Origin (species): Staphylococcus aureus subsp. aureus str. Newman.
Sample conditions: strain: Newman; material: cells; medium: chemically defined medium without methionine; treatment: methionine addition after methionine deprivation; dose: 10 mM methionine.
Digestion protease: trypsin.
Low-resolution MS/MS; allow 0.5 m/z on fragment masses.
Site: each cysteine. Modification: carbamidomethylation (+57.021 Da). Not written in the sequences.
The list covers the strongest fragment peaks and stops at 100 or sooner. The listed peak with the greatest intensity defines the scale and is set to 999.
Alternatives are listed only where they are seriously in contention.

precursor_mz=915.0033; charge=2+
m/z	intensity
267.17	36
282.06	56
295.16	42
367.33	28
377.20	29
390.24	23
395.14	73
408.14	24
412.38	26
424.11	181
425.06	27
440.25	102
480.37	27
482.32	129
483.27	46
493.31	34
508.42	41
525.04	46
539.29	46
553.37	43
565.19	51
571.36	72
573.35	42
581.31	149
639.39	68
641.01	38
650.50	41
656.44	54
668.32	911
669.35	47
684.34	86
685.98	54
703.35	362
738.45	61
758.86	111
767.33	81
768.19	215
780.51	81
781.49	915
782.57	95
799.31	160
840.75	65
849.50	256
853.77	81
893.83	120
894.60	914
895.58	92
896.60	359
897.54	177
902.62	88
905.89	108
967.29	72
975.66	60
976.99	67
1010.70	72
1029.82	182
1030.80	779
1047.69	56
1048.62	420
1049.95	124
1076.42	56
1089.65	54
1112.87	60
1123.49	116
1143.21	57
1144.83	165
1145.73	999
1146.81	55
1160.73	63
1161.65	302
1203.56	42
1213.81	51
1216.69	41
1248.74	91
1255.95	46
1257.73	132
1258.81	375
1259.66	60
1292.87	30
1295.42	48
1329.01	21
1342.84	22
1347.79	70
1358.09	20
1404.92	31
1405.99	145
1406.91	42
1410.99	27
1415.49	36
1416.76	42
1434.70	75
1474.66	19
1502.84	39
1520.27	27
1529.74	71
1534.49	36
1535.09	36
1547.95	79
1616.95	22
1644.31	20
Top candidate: MYEFLDK(+8)LISVSLPR(+10) (99%)
PTMs: a heavy SILAC label on K7 and a heavy SILAC label on R15 | Precursor error: -0.2 ppm | Matched intensity: 70% | Cleavages seen: 13 of 14 | Protein match: Large ribosomal subunit protein uL5 (rplE, A6QJ80) | Protein positions: 96-110 | Observed mass: 1827.992 Da | Order taken from the database: P14-R15
Annotation:
- a2, 267.17
- y2, 282.06
- b2, 295.16
- y3-18, 377.20
- y3, 395.14
- b3, 424.11
- b3 iso1, 425.06
- y4, 482.32
- y4 iso1, 483.27
- b4-18, 553.37
- b4, 571.36
- y5, 581.31
- y6-18, 650.50
- a5, 656.44
- y6, 668.32
- y6 iso1, 669.35
- b5, 684.34
- y12^2+, 703.35
- y13^2+, 768.19
- y7, 781.49
- y7 iso1, 782.57
- b6, 799.31
- y14^2+, 849.50
- y8, 894.60
- y8 iso1, 895.58
- precursor-18^2+, 905.89
- y9, 1030.80
- b8, 1048.62
- y10, 1145.73
- y10 iso1, 1146.81
- b9, 1161.65
- b10, 1248.74
- y11, 1258.81
- y11 iso1, 1259.66
- b11, 1347.79
- y12, 1405.99
- y12 iso1, 1406.91
- b12-18, 1416.76
- b12, 1434.70
- b13-18, 1529.74
- b13, 1547.95
- a14, 1616.95